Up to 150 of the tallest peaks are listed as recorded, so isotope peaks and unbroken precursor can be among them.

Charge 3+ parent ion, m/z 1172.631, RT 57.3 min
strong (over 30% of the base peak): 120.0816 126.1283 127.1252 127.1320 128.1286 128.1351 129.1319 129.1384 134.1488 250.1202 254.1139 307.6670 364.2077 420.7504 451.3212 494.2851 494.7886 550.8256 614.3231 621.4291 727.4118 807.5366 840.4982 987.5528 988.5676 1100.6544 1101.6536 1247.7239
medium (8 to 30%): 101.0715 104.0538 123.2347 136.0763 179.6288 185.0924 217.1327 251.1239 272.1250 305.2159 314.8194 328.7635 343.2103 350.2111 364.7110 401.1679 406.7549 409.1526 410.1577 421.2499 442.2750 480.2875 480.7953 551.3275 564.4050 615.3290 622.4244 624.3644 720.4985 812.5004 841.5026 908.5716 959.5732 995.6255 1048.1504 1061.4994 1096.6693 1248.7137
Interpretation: (tmtpro)-HGDLLFLFPSSLAGPSSEMETSTSVGLK(tmtpro)
Chance of being right: 99%
Other candidates: none
Modified residues: a TMTpro tag on the N-terminus and a TMTpro tag on K28; Intensity explained: 84%; Cleavages seen: 15 of 27; Protein match: Nuclear protein localization protein 4 homolog (Nploc4, P60670); Neutral mass: 3514.871 Da
Identified fragments:
* 104.0538 = imm M
* 120.0816 = imm F
* 126.1283 = reporter
* 127.1252 = reporter
* 127.1320 = reporter
* 128.1286 = reporter
* 128.1351 = reporter
* 129.1319 = reporter
* 129.1384 = reporter
* 134.1488 = reporter
* 185.0924 = int. PS
* 254.1139 = int. PSS-18
* 272.1250 = int. PSS
* 305.2159 = whole tag
* 307.6670 = b(3)(2+)
* 364.2077 = b(4)(2+)
* 364.7110 = b(4)(2+)+i
* 401.1679 = int. PSSE
* 420.7504 = b(5)(2+)
* 421.2499 = b(5)(2+)+i
* 442.2750 = b(1)
* 451.3212 = y(1)
* 494.2851 = b(6)(2+)
* 494.7886 = b(6)(2+)+i
* 550.8256 = b(7)(2+)
* 551.3275 = b(7)(2+)+i
* 564.4050 = y(2)
* 614.3231 = b(3)
* 615.3290 = b(3)+i
* 621.4291 = y(3)
* 624.3644 = b(8)(2+)
* 720.4985 = y(4)
* 727.4118 = b(4)
* 807.5366 = y(5)
* 812.5004 = a(5)
* 840.4982 = b(5)
* 841.5026 = b(5)+i
* 908.5716 = y(6)
* 959.5732 = a(6)
* 987.5528 = b(6)
* 995.6255 = y(7)
* 1096.6693 = y(8)
* 1100.6544 = b(7)
* 1101.6536 = b(7)+i
* 1247.7239 = b(8)

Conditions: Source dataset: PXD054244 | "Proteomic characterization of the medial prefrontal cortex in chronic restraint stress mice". This one is from Mus musculus. Sample conditions: material: medial prefrontal cortex. Peptides were produced with trypsin as the protease. Acquisition was done on Orbitrap Fusion Lumos.